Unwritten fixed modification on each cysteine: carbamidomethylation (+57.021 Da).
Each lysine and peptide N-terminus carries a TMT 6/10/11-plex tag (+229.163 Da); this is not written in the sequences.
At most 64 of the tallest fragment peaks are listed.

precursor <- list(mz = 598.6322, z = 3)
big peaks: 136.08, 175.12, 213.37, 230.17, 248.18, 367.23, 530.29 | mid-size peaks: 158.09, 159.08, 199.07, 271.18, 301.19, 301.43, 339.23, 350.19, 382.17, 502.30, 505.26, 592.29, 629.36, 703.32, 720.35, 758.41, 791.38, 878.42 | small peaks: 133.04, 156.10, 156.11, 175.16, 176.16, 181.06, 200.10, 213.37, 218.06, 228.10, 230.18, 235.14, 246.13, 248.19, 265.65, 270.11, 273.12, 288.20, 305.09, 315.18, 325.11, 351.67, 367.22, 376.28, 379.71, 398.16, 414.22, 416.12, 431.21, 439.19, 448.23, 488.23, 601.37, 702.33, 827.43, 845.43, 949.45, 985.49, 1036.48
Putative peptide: HYVESASAQSGCLR 99%
PTMs: only the fixed ones
Molecular formula: C72[13C]4H121N22[15N]O25S
Calculated mass: 1792.8729 Da
Error: +1.0 ppm
Intensity explained: 76%
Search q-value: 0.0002
Interpreted peaks: y1 at 175.12, y2 at 288.20, y3 at 448.23, y4 at 505.26, y5 at 592.29, y6 at 720.35, y7 at 791.38, y8 at 878.42, y9 at 949.45, y10 at 1036.48, b1 at 367.23, b2 at 530.29, b2^2 at 265.65, b3 at 629.36, b3^2 at 315.18, b4 at 758.41, b4^2 at 379.71, b5 at 845.43, y1-17 at 158.09, y2-17 at 271.18, y3-17 at 431.21, y4-17 at 488.23, y6-18 at 702.33, y6-17 at 703.32, y6-18^2 at 351.67, b5-18 at 827.43, b5-18^2 at 414.22, b7-18 at 985.49, a1 at 339.23, a2 at 502.30, a3 at 601.37, SA internal at 159.08, AQ internal at 200.10, GC internal at 218.06, QSG internal at 273.12, SGC internal at 305.09, imm. C(cam) at 133.04, imm. Y at 136.08, tag ion at 230.17

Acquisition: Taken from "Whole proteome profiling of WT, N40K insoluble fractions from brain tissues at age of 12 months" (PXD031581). Sample organism: Mus musculus. Recorded for this sample: run type: fraction series; material: hippocampus; time: 12 months of age; extract: RIPA-insoluble fraction (8 M urea, 2% SDS); tmt mix: wild type and N40K transgenic; fraction: 35. The enzyme used for digestion was trypsin. The peptide ions were fragmented by HCD; the mass spectrometer was Q Exactive HF.